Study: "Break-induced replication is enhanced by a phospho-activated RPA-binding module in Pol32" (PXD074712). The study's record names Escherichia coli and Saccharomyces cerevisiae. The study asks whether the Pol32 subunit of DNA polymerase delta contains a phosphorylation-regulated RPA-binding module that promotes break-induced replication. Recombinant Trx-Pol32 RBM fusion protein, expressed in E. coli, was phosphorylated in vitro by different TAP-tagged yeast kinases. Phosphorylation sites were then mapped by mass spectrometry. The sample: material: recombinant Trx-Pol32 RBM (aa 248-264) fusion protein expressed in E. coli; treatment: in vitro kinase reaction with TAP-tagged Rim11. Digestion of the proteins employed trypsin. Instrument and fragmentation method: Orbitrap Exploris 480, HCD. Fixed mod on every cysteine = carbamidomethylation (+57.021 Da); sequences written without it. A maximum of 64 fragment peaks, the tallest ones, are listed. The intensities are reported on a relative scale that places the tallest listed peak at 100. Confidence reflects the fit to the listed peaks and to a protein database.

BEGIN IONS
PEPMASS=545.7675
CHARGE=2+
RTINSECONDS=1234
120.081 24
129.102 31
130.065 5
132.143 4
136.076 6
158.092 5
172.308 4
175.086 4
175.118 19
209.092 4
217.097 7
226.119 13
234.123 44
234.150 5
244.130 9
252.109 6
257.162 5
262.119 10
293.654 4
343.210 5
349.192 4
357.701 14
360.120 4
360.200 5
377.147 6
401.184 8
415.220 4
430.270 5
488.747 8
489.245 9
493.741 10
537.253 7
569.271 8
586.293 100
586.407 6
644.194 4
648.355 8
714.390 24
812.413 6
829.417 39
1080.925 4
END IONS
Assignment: NFDKPENAR (confidence 99%)
Mods: none
Chemical formula: C46H71N15O16
Precursor error: +0.1 ppm
Bonds covered: 7 of 8
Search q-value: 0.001
Protein match: Transcription termination factor Rho (rho, P0AG32)
Position in protein: 120-128
Organism: Escherichia coli
Neutral mass: 1089.520 Da
Labelled peaks: 175.118: y1; 360.200: y3; 489.245: y4; 586.293: y5; 293.654: y5²⁺; 714.390: y6; 357.701: y6²⁺; 829.417: y7; 488.747: y8²⁺; 262.119: b2; 377.147: b3; 158.092: y1-NH3; 569.271: y5-NH3; 360.120: b3-NH3; 234.123: a2; 537.253: precursor-NH3²⁺; 244.130: internal DK; 120.081: immonium F